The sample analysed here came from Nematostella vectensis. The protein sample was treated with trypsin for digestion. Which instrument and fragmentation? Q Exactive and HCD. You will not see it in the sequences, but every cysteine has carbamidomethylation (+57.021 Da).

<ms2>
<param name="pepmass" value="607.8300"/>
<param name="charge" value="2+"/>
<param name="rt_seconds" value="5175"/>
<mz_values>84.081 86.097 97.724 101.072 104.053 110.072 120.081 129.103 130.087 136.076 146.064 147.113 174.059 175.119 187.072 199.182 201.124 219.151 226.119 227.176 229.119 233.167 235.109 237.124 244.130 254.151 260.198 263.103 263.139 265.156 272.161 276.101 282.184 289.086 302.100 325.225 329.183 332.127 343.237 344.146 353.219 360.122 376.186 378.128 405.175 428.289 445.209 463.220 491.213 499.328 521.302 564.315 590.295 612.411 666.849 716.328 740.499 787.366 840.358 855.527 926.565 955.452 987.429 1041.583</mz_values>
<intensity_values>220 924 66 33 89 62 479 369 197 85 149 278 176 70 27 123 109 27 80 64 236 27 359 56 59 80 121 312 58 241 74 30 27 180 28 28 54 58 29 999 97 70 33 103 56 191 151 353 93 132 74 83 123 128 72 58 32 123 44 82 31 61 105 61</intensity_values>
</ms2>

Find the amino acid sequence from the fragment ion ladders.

The neutral mass calculated from the precursor m/z 607.8300 and charge 2+ is 1213.645 Da.

y ladder (C-terminus first), start = water + proton (19.018):
y1 147.113: +128.095 = K
y2 260.198: +113.085 = L/I
y4 428.289: +168.091 = perhaps A + P (order unknown)
y5 499.328: +71.039 = A
y6 612.411: +113.083 = L/I
y7 740.499: +128.088 = K
y8 855.527: +115.028 = D
y9 926.565: +71.038 = A
y10 1041.583: +115.018 = D
Beyond the last y ion, up to the whole peptide (MH+): 173.07 = M with the terminal +42.01

With a proton (1.007) as the starting point, the b ladder from the N-terminus reads:
b1 174.059: +173.052 = M with the terminal +42.01
b2 289.086: +115.027 = D
b3 360.122: +71.036 = A
b 716.328: +356.206 = a gap, not read here
b 787.366: +71.038 = A
b 955.452: +168.086 = perhaps A + P (order unknown)
Step from the final b ion to the whole peptide (MH+ - H2O): 241.19 = perhaps K + L/I (order unknown)

These steps get as far as (ac)-MDADKLA(168.086 Da)LK, leaving the gaps open. L is written for L/I.

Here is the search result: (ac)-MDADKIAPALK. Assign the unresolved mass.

The gap of 168.086 is PA, calculated 168.090.
Total: 1213.638 Da calculated, 1213.645 Da from the precursor.

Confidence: almost certain
What each peak is:
86.097	imm L/I
129.103	y(1)-H2O
147.113	y(1)
84.081	imm K-NH3
130.087	y(1)-NH3
428.289	y(4)
289.086	b(2)
174.059	b(1)
146.064	a(1)
499.328	y(5)
612.411	y(6)
787.366	b(7)
260.198	y(2)
353.219	IAPA internal
104.053	imm M
855.527	y(8)
521.302	y(10)^2+
360.122	b(3)
955.452	b(9)
1041.583	y(10)
716.328	b(6)
332.127	a(3)
740.499	y(7)
926.565	y(9)
302.100	DAD internal
282.184	IAP internal